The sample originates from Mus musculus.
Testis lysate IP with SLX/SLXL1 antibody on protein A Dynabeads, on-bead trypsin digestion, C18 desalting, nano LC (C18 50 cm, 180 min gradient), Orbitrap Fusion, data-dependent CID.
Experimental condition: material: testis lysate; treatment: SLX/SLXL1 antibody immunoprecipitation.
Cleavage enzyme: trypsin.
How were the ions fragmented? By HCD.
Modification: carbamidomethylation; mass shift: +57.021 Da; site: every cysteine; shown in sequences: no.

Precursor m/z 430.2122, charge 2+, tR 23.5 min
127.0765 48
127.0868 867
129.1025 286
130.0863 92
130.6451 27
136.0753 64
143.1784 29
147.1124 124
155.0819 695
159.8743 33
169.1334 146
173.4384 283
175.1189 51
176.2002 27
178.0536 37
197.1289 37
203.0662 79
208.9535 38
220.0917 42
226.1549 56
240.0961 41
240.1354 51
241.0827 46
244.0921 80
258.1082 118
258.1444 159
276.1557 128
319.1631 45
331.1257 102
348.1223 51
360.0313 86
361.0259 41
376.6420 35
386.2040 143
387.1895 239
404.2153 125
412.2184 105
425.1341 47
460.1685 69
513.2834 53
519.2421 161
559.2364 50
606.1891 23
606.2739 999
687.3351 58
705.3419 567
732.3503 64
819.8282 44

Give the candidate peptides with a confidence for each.
GPVSDQEK
Reliability: 99%

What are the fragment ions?
147.1124 y1 +K | 276.1557 y2 +E | 404.2153 y3 +Q | 519.2421 y4 +D | 606.2739 y5 +S | 705.3419 y6 +V | 155.0819 b2 +GP | 129.1025 y1-H2O | 130.0863 y1-NH3 | 258.1444 y2-H2O | 386.2040 y3-H2O | 387.1895 y3-NH3 | 687.3351 y6-H2O | 127.0868 a2 | 226.1549 a3 | 169.1334 int(PV-CO) | 197.1289 int(PV) | 203.0662 int(SD) | 240.0961 int(QE-H2O) | 244.0921 int(DQ) | 258.1082 int(QE) | 331.1257 int(SDQ) | 460.1685 int(SDQE)

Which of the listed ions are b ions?
b2.

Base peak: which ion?
It is y5 at m/z 606.2739: the last 5 residues (SDQEK), charge 1+.